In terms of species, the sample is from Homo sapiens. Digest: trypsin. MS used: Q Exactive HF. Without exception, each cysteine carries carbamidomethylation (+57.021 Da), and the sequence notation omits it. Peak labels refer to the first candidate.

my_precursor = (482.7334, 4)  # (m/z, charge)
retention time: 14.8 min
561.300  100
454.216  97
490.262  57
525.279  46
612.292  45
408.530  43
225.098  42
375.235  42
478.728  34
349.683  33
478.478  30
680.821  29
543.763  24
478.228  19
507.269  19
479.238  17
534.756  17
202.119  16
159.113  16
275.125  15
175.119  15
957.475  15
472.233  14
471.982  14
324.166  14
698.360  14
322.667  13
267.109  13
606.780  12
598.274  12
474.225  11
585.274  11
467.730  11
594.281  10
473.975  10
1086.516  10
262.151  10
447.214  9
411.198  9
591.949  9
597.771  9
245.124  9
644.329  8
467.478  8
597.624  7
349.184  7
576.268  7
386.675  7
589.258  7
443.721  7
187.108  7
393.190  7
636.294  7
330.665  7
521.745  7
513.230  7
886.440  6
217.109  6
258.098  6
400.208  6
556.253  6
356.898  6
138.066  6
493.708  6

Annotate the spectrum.
159.11,internal SV-CO
175.12,y(1)
187.11,internal SV
225.10,b(2)
245.12,y(2)-NH3
262.15,y(2)
267.11,internal HE
275.13,internal HH
324.17,b(3)
349.68,y(6) 2+
375.24,y(3)
393.19,b(4)-H2O
400.21,y(7) 2+
408.53,y(11) 3+
411.20,b(4)
443.72,y(8) 2+
454.22,y(12) 3+
478.23,precursor-H2O 4+
478.48,precursor-NH3 4+
478.73,precursor-NH3 4+ iso1
479.24,y(9) 2+
490.26,y(4)
513.23,b(9)-NH3 2+
521.75,b(9) 2+
534.76,y(10)-H2O 2+
543.76,y(10) 2+
561.30,y(5)
585.27,b(16) 3+
597.62,y(16) 3+
606.78,b(11)-H2O 2+
612.29,y(11) 2+
680.82,y(12) 2+
698.36,y(6)
886.44,y(8)
957.48,y(9)
1086.52,y(10)

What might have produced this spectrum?
HSVSR[Deamidated]HHEASTHADISR
ID confidence: 0.90